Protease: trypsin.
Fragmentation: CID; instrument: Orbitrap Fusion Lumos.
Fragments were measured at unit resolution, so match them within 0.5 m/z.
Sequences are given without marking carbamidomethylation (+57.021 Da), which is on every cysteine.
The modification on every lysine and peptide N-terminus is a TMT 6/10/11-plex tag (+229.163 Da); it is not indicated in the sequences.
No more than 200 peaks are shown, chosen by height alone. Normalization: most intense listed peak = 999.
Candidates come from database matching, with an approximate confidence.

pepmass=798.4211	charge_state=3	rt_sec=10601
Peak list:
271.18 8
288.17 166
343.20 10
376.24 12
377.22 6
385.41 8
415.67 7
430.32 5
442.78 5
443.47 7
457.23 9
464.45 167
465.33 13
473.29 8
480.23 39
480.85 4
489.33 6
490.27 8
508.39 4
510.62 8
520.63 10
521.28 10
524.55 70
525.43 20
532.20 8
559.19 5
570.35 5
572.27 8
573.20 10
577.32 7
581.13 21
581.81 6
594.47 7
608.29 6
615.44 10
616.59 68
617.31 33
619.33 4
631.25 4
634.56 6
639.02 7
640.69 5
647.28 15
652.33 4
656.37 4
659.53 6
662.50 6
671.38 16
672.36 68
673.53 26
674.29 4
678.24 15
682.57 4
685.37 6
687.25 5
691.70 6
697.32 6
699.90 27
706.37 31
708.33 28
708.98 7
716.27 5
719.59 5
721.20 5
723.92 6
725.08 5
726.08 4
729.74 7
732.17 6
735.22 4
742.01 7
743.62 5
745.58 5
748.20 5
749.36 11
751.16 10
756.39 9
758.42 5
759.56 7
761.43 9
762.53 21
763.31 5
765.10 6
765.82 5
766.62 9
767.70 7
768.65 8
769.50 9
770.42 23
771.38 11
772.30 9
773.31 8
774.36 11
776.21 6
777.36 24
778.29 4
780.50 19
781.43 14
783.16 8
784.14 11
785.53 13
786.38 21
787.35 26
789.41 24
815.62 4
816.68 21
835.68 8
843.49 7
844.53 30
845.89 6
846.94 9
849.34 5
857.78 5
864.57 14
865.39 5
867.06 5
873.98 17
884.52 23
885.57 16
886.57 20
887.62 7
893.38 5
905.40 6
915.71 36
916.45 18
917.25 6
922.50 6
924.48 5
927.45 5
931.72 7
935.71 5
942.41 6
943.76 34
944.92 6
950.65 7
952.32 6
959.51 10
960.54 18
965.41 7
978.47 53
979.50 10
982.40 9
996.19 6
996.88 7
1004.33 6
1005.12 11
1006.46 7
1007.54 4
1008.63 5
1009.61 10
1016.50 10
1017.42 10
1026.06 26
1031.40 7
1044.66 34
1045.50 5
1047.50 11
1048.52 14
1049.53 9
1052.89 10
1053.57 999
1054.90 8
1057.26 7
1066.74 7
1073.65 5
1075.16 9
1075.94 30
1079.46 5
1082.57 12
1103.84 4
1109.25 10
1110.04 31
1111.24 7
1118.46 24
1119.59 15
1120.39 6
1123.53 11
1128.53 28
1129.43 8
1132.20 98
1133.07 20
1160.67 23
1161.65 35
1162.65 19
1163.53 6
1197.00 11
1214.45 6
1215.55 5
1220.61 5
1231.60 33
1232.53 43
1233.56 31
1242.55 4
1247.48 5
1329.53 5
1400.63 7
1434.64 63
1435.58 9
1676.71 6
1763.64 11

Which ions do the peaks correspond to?
288.17 -> y2, 480.23 -> y8++, 706.37 -> b4, 708.33 -> y12++, 777.36 -> b5, 778.29 -> b5 13C, 786.38 -> y6-NH3, 844.53 -> y15++, 978.47 -> b7, 979.50 -> b7 13C, 1026.06 -> y18++, 1044.66 -> b17-H2O++, 1053.57 -> b17++, 1110.04 -> b18++, 1434.64 -> b11, 1435.58 -> b11 13C

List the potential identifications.
LSFEASNPPFDVGRPFDLR, probability 0.99